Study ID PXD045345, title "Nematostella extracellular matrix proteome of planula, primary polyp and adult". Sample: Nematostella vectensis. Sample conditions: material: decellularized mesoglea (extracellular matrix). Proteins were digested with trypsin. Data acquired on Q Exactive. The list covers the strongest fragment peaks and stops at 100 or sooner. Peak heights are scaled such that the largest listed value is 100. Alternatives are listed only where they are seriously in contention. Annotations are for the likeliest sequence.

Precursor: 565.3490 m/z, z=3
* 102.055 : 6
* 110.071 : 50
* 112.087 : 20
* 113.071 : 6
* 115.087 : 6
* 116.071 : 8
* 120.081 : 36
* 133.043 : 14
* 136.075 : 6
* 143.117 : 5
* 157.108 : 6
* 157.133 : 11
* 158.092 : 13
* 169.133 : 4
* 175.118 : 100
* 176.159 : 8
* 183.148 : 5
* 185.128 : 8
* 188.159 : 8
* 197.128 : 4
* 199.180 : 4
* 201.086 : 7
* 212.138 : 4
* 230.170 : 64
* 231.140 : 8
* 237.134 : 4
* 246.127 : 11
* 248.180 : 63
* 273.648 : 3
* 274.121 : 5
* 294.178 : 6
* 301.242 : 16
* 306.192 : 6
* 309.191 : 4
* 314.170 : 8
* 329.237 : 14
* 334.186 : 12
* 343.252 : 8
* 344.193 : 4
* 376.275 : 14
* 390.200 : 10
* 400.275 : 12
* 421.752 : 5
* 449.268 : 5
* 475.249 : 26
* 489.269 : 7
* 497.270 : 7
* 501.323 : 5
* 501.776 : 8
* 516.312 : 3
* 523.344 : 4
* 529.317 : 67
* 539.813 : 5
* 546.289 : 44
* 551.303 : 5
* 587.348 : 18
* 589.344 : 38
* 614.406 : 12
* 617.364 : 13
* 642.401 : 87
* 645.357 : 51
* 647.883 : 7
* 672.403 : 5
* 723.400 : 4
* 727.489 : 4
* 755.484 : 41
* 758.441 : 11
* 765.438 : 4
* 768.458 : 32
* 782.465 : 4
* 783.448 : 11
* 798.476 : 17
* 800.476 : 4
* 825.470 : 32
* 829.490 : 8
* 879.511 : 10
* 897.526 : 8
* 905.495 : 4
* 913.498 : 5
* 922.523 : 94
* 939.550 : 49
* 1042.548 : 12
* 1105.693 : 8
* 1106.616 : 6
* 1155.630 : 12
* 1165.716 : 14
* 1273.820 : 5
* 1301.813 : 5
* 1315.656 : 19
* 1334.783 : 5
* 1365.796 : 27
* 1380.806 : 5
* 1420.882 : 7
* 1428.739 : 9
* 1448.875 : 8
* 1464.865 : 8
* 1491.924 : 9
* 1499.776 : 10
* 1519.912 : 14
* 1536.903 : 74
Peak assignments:
175.118 y1 +R
589.344 y5
421.752 y7 2+ +PR
939.550 y8 +P
1165.716 y10 +LI
647.883 y11 2+ +E
1365.796 y12 +A
329.237 b1 +[TMT6plex]-V
400.275 b2 +A
529.317 b3 +E
642.401 b4 +L
755.484 b5 +I
1105.693 b8 +PPR
1301.813 b10 +PV
1448.875 b11 +F
1519.912 b12 +A
157.108 y1-H2O
158.092 y1-NH3
825.470 y7-NH3
922.523 y8-NH3
301.242 a1
501.323 a3
614.406 a4
727.489 a5
1273.820 a10
1420.882 a11
1491.924 a12
169.133 PV-CO internal
197.128 PV internal
201.086 AE internal
314.170 AEL internal
344.193 PVF internal
102.055 imm(E)
112.087 imm(R-NH3)
120.081 imm(F)
230.170 intact tag
Candidate peptides: {"[TMT6plex]-VAELIPPRPVFAR": "secure, 99%"}
PTMs: a TMT 6/10/11-plex tag on the N-terminus | Formula: C77[13C]4H133N20[15N]O18 | Calculated mass: 1693.0242 Da | Backbone bonds with an ion: 10 of 12 | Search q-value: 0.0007 | Source protein: Cilia- and flagella-associated protein 70 (NEMVEDRAFT_v1g158977, A7RI59) | Taxon: Nematostella vectensis